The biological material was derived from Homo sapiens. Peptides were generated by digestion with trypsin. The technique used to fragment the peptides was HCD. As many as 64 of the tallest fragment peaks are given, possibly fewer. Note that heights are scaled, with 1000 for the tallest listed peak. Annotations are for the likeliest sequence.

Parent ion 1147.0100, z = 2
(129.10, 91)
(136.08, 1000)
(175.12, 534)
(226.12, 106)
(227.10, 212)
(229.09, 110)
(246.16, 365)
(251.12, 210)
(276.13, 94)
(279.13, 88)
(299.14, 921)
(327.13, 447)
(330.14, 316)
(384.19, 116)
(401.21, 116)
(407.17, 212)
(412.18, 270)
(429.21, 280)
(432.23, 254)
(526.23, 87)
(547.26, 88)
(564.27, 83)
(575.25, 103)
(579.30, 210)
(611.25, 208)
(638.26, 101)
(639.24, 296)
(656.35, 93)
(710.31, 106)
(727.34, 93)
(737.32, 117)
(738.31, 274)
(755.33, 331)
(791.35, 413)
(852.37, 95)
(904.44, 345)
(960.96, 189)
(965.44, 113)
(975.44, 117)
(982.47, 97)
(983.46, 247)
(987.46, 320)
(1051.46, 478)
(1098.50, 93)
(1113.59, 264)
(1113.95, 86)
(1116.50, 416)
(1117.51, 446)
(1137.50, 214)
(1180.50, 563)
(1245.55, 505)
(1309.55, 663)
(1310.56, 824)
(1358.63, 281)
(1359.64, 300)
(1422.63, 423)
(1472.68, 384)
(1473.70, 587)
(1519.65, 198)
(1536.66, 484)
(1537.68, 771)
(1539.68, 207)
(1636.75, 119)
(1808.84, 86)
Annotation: {"y1": 175.12, "y2": 246.16, "y3": 432.23, "y4": 579.30, "y15": 1808.84, "b2": 327.13, "b7": 755.33, "b9": 983.46, "y6-NH3": 791.35, "y7-NH3": 904.44, "y17-NH3++": 975.44, "b6-H2O": 638.26, "b6-NH3": 639.24, "b7-H2O": 737.32, "b7-NH3": 738.31, "b8-H2O": 852.37, "b9-H2O": 965.44, "a2": 299.14, "a7": 727.34, "internal GGN": 229.09, "internal TGGN": 330.14, "imm. Y": 136.08}
Call: YYTGGNVN(deam)LEEMLNDFWAR, 45%; or YYTGGNVNLEEMLN(deam)DFWAR, 35%; or YYTGGNVNLEEMLNDFWAR via the M+1 peak, 10%
Protein's organism: Homo sapiens
Neutral mass: 2292.005 Da